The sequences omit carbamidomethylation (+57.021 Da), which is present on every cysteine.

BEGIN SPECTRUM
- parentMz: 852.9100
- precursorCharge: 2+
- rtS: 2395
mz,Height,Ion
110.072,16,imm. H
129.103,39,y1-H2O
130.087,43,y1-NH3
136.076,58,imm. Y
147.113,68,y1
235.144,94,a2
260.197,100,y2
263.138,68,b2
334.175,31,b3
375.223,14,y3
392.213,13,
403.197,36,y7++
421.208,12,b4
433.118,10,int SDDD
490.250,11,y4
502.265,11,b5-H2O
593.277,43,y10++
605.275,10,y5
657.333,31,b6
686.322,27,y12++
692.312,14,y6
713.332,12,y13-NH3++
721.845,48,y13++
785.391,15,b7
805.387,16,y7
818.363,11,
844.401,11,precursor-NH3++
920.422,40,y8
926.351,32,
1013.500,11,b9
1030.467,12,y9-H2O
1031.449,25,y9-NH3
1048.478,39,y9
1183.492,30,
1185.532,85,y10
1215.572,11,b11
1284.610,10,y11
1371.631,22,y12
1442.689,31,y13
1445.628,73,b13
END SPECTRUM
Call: YVASVHQDLSDDDIK
Match probability: 99%
Mods: none | Molecular formula: C73H113N19O28 | Share of listed intensity explained: 93% | Bond coverage: 13 of 14 | Source protein: Poly(U)-binding-splicing factor PUF60 (PUF60, Q9UHX1) | Organism: Homo sapiens | Observed mass: 1703.805 Da | Residues whose order the peaks leave open: Y1-V2

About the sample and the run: Origin (species): Homo sapiens. The technique used to fragment the peptides was HCD.